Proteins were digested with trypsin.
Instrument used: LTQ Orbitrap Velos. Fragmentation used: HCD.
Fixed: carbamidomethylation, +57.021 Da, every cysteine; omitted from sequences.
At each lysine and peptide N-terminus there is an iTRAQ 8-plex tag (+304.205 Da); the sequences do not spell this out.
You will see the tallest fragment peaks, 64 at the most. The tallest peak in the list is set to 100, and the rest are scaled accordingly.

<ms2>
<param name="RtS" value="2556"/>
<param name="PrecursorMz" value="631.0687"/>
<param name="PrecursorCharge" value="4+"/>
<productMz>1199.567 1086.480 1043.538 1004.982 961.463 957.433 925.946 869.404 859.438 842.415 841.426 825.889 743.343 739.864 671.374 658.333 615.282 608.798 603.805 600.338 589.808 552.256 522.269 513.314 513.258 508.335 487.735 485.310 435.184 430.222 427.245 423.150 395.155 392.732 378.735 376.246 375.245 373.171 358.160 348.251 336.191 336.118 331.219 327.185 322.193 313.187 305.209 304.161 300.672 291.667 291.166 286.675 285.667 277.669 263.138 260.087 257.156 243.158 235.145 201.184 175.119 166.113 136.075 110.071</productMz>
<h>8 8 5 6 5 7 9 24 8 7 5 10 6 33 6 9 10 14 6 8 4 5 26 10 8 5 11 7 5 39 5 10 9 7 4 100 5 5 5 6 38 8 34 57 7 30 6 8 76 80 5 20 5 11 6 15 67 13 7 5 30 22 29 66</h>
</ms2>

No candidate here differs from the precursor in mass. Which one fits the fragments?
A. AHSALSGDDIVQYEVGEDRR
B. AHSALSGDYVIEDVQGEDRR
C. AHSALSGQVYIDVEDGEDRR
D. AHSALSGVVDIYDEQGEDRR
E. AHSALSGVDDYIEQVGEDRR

The peptide is AHSALSGDYVIEDVQGEDRR (B). Looking at matched b and y ions, we get 19 for A, 25 for B, 16 for C, 16 for D and 18 for E.

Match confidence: very high
Fragment matches:
175.119,y1
331.219,y2
166.113,y2^2
859.438,y7
430.222,y7^2
487.735,y8^2
552.256,y9^2
608.798,y10^2
658.333,y11^2
739.864,y12^2
825.889,y14^2
869.404,y15^2
925.946,y16^2
961.463,y17^2
1004.982,y18^2
376.246,b1
257.156,b2^2
600.338,b3
300.672,b3^2
671.374,b4
336.191,b4^2
392.732,b5^2
1043.538,b8
522.269,b8^2
603.805,b9^2
615.282,y5-17
743.343,y6-17
841.426,y7-18
842.415,y7-17
957.433,y8-17
1086.480,y9-17
1199.567,y10-17
291.667,b3-18^2
327.185,b4-18^2
427.245,b6-18^2
348.251,a1
485.310,a2
235.145,internal-YV-28
260.087,internal-SGD
263.138,internal-YV
336.118,internal-GDY
358.160,internal-IED
373.171,internal-LSGD
423.150,internal-SGDY
435.184,internal-GDYV
110.071,imm(H)
136.075,imm(Y)
305.209,tag ion